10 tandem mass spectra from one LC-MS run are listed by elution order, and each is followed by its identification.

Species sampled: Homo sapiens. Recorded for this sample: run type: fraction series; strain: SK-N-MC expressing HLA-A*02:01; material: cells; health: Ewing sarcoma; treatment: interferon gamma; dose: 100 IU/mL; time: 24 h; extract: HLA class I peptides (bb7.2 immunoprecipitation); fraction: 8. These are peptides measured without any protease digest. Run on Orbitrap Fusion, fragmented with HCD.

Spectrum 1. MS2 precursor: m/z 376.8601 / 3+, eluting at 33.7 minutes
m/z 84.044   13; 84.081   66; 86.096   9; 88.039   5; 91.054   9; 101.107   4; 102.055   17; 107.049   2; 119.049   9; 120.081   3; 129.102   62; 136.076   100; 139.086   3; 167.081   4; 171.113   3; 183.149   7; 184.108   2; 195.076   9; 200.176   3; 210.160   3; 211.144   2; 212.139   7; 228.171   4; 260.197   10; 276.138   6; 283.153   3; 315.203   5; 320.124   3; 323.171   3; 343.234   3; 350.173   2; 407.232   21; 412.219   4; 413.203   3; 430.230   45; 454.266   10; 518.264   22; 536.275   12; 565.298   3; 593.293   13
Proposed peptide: KVSDYEM[+15.9949]KL 99%
Ions assigned: 260.20 is y2, 407.23 is y3, 536.28 is y4, 350.17 is y5(2+), 228.17 is b2, 315.20 is b3, 430.23 is b4, 593.29 is b5, 343.23 is y3-CH4SO, 518.26 is y4-H2O, 210.16 is b2-H2O, 211.14 is b2-NH3, 412.22 is b4-H2O, 413.20 is b4-NH3, 101.11 is a1, 200.18 is a2, 565.30 is a5, 276.14 is internal-M[+15.9949]K, 84.04 is E-H2O immonium, 84.08 is K-NH3 immonium, 86.10 is L/I immonium, 88.04 is D immonium, 102.06 is E immonium, 136.08 is Y immonium

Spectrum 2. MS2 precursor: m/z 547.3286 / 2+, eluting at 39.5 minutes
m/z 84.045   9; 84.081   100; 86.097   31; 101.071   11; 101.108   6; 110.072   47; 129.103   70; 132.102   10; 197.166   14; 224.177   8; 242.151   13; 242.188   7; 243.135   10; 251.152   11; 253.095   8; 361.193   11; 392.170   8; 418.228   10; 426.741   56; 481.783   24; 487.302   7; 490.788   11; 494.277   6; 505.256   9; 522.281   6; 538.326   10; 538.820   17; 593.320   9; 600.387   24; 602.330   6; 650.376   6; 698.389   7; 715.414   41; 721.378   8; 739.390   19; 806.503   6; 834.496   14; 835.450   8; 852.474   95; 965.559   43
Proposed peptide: KLHDRLAQL 99%
Ions assigned: 132.10 is y1, 600.39 is y5, 715.41 is y6, 852.47 is y7, 426.74 is y7(2+), 965.56 is y8, 242.19 is b2, 494.28 is b4, 650.38 is b5, 834.50 is b7, 481.78 is b8(2+), 242.15 is y2-H2O, 243.14 is y2-NH3, 698.39 is y6-NH3, 835.45 is y7-NH3, 418.23 is y7-NH3(2+), 224.18 is b2-H2O, 101.11 is a1, 806.50 is a7, 538.33 is prec-H2O(2+), 538.82 is prec-NH3(2+), 251.15 is internal-LH, 253.10 is internal-HD, 522.28 is internal-LHDR, 84.05 is Q-NH3 immonium, 84.08 is K-NH3 immonium, 86.10 is L/I immonium, 101.07 is Q immonium, 110.07 is H immonium

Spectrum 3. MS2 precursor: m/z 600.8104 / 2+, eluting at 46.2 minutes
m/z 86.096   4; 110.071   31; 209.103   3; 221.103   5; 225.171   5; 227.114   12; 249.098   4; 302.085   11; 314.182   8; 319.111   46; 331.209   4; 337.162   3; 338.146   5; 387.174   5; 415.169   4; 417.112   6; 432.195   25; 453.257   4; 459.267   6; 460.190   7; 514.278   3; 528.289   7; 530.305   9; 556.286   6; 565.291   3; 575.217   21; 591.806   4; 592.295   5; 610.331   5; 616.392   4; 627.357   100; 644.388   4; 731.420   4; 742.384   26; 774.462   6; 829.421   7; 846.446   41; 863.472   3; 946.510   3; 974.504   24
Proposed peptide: RLFNISDQHA 99%
Ions assigned: 227.11 is y2, 644.39 is b5, 731.42 is b6, 846.45 is b7, 974.50 is b8, 556.29 is b9(2+), 209.10 is y2-H2O, 337.16 is y3-H2O, 338.15 is y3-NH3, 514.28 is b4-NH3, 627.36 is b5-NH3, 314.18 is b5-NH3(2+), 829.42 is b7-NH3, 616.39 is a5, 946.51 is a8, 591.81 is prec-H2O(2+), 592.30 is prec-NH3(2+), 86.10 is L/I immonium, 110.07 is H immonium

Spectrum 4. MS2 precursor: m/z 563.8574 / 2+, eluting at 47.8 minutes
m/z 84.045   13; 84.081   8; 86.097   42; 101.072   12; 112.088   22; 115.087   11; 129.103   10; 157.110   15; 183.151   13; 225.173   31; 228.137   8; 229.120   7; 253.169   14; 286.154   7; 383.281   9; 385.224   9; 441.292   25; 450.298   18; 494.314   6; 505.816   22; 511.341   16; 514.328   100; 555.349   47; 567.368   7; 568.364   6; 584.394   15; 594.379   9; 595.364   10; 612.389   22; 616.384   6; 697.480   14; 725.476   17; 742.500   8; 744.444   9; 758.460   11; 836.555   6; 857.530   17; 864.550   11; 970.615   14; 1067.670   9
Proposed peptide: RILQTIRQV 99%
Ions assigned: 616.38 is y5, 744.44 is y6, 857.53 is y7, 970.62 is y8, 383.28 is b3, 511.34 is b4, 612.39 is b5, 725.48 is b6, 441.29 is b7(2+), 228.14 is y2-H2O, 229.12 is y2-NH3, 385.22 is y3-NH3, 253.17 is b2-NH3, 494.31 is b4-NH3, 594.38 is b5-H2O, 595.36 is b5-NH3, 864.55 is b7-NH3, 584.39 is a5, 697.48 is a6, 555.35 is prec-NH3(2+), 84.05 is Q-NH3 immonium, 86.10 is L/I immonium, 101.07 is Q immonium, 112.09 is R-NH3 immonium

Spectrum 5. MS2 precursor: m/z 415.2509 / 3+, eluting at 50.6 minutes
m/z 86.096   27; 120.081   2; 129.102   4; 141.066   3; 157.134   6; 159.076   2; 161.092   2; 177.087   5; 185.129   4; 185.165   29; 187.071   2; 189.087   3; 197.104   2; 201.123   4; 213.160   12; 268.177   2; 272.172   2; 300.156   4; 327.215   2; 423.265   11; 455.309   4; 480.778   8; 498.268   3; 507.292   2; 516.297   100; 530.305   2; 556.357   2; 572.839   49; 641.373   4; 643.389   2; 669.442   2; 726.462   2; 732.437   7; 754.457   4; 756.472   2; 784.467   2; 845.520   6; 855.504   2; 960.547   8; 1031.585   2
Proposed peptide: VLADLGRKITSA 99%
Ions assigned: 177.09 is y2, 732.44 is y7, 845.52 is y8, 423.27 is y8(2+), 960.55 is y9, 480.78 is y9(2+), 1031.59 is y10, 516.30 is y10(2+), 572.84 is y11(2+), 213.16 is b2, 159.08 is y2-H2O, 507.29 is y10-H2O(2+), 185.17 is a2, 157.13 is internal-LA-CO, 161.09 is internal-TS-CO, 185.13 is internal-LA, 187.07 is internal-AD, 189.09 is internal-TS, 300.16 is internal-LAD, 327.22 is internal-LGR, 455.31 is internal-LGRK, 86.10 is L/I immonium

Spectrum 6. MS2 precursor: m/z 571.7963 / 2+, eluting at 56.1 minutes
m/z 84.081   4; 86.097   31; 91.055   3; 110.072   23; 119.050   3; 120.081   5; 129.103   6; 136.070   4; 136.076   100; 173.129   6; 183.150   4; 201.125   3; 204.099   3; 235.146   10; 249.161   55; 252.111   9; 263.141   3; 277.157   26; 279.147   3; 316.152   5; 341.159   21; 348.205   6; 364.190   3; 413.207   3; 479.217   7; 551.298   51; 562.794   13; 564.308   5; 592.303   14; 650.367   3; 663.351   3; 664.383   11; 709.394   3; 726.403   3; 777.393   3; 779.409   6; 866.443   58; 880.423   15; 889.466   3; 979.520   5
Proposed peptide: YLSDIPIHNA 99%
Ions assigned: 204.10 is y2, 341.16 is y3, 551.30 is y5, 664.38 is y6, 779.41 is y7, 866.44 is y8, 979.52 is y9, 277.16 is b2, 364.19 is b3, 479.22 is b4, 592.30 is b5, 249.16 is a2, 564.31 is a5, 562.79 is prec-H2O(2+), 173.13 is internal-LS-CO, 201.13 is internal-LS, 252.11 is internal-HN, 316.15 is internal-LSD, 348.21 is internal-PIH, 413.21 is internal-SDIP, 86.10 is L/I immonium, 110.07 is H immonium, 136.08 is Y immonium

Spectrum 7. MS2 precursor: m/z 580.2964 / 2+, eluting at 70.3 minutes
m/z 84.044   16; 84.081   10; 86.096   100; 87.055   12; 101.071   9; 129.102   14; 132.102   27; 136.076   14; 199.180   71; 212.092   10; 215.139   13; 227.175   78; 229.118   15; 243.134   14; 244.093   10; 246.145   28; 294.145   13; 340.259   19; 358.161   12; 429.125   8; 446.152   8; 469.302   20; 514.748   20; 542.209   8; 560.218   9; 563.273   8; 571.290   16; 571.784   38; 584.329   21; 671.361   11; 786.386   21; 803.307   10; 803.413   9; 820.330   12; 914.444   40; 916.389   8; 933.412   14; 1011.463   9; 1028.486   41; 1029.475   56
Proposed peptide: ILIEDSDQNL 99%
Ions assigned: 132.10 is y1, 246.15 is y2, 820.33 is y7, 933.41 is y8, 227.18 is b2, 340.26 is b3, 469.30 is b4, 584.33 is b5, 671.36 is b6, 786.39 is b7, 914.44 is b8, 1028.49 is b9, 229.12 is y2-NH3, 803.31 is y7-NH3, 916.39 is y8-NH3, 1029.48 is y9-NH3, 1011.46 is b9-NH3, 199.18 is a2, 571.29 is prec-H2O(2+), 571.78 is prec-NH3(2+), 215.14 is internal-IE-CO, 243.13 is internal-IE, 244.09 is internal-DQ, 358.16 is internal-IED, 446.15 is internal-DSDQ, 84.04 is E-H2O immonium, 86.10 is L/I immonium, 87.06 is N immonium, 101.07 is Q immonium

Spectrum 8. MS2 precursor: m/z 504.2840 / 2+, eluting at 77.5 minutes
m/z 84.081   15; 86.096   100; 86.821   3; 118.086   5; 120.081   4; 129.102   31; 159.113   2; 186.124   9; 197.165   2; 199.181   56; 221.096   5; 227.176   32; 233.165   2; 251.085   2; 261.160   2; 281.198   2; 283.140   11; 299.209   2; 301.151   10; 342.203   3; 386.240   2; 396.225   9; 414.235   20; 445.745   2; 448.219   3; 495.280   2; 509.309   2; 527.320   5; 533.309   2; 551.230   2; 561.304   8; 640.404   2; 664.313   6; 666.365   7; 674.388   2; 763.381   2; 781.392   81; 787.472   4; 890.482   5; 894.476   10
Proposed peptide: IIDGKIFCV 99%
Ions assigned: 118.09 is y1, 221.10 is y2, 666.37 is y6, 781.39 is y7, 894.48 is y8, 227.18 is b2, 342.20 is b3, 527.32 is b5, 640.40 is b6, 787.47 is b7, 890.48 is b8, 445.75 is b8(2+), 763.38 is y7-H2O, 509.31 is b5-H2O, 199.18 is a2, 495.28 is prec-H2O(2+), 186.12 is internal-GK, 233.17 is internal-IF-CO, 251.09 is internal-FC, 261.16 is internal-IF, 299.21 is internal-GKI, 301.15 is internal-DGK, 414.24 is internal-IDGK, 84.08 is K-NH3 immonium, 86.10 is L/I immonium, 120.08 is F immonium

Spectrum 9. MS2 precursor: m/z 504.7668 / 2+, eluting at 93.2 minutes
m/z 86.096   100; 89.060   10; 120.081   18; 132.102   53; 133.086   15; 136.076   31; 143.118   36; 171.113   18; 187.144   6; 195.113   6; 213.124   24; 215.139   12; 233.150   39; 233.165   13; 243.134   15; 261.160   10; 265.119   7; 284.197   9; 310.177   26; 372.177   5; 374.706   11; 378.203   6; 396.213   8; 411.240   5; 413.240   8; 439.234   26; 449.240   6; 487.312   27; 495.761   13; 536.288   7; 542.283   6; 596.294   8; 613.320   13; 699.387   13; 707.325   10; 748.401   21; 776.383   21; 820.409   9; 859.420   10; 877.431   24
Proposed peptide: GLLEEAYTL 99%
Ions assigned: 132.10 is y1, 233.15 is y2, 396.21 is y3, 596.29 is y5, 171.11 is b2, 284.20 is b3, 413.24 is b4, 542.28 is b5, 613.32 is b6, 776.38 is b7, 877.43 is b8, 215.14 is y2-H2O, 378.20 is y3-H2O, 449.24 is y4-H2O, 707.33 is y6-H2O, 820.41 is y7-H2O, 859.42 is b8-H2O, 143.12 is a2, 495.76 is prec-H2O(2+), 243.13 is internal-LE, 265.12 is internal-YT, 372.18 is internal-LEE, 86.10 is L/I immonium, 136.08 is Y immonium

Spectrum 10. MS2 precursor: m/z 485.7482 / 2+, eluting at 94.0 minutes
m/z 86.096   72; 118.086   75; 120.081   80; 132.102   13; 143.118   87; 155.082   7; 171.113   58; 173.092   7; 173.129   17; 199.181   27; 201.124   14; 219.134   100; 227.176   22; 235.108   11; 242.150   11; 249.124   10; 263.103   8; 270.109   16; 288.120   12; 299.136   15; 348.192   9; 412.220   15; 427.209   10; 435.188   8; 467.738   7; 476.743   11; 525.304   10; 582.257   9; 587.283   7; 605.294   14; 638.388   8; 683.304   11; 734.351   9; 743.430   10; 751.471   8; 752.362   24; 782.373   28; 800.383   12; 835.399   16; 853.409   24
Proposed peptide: AVATDFFTV 99%
Ions assigned: 118.09 is y1, 219.13 is y2, 800.38 is y7, 171.11 is b2, 242.15 is b3, 605.29 is b6, 752.36 is b7, 853.41 is b8, 201.12 is y2-H2O, 348.19 is y3-H2O, 782.37 is y7-H2O, 587.28 is b6-H2O, 734.35 is b7-H2O, 835.40 is b8-H2O, 143.12 is a2, 476.74 is prec-H2O(2+), 155.08 is internal-AT-H2O, 173.09 is internal-AT, 235.11 is internal-DF-CO, 249.12 is internal-FT, 263.10 is internal-DF, 270.11 is internal-ATD-H2O, 288.12 is internal-ATD, 435.19 is internal-ATDF, 120.08 is F immonium